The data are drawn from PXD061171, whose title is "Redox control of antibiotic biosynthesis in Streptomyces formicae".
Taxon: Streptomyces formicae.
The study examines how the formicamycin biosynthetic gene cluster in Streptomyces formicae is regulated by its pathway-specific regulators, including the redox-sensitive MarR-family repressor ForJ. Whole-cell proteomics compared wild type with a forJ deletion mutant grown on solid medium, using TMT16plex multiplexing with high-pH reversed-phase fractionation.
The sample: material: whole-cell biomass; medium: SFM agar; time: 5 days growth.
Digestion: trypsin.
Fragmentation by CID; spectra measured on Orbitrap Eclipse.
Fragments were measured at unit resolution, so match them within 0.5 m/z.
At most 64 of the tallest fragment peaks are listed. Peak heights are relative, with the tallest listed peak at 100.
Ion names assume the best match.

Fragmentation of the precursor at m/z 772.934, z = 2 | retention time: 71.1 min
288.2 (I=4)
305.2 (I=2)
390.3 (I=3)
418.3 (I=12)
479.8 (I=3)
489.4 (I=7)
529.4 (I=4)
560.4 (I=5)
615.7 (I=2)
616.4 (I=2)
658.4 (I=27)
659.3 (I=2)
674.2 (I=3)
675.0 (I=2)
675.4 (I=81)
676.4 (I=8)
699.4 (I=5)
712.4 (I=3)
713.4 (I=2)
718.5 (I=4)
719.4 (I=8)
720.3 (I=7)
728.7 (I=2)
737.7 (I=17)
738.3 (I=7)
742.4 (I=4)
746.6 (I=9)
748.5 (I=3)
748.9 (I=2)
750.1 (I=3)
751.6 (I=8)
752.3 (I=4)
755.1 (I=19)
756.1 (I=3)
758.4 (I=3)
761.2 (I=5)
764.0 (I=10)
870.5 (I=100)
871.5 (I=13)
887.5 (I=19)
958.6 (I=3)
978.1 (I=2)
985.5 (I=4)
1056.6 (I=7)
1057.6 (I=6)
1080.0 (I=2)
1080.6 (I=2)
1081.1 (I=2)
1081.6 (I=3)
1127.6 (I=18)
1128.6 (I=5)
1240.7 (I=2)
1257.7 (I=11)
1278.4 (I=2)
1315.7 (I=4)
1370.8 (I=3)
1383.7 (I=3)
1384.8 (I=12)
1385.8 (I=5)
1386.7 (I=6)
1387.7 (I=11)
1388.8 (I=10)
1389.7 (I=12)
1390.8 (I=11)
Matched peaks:
y2 288.2
y6 658.4
y8 870.5
y9 985.5
y10 1056.6
y11 1127.6
b1 418.3
b2 489.4
b3 560.4
b4 675.4
b6 887.5
b7 958.6
b8 1057.6
b10 1257.7
b11 1370.8
a1 390.3
precursor-H2O 2+ 764.0
y6 isotope 659.3
b4 isotope 676.4
y8 isotope 871.5
Top hit: [+304.2071]-LAADPDAVAELR, probability 99%
Calculated mass: 1543.8531 Da | Share of listed intensity explained: 60% | Backbone bonds with an ion: 9 of 11 | Source protein: Uncharacterized protein (KY5_1928c, A0A291Q612) | Residues: 85-96 | Residues whose order the peaks leave open: P5-D6, A9-E10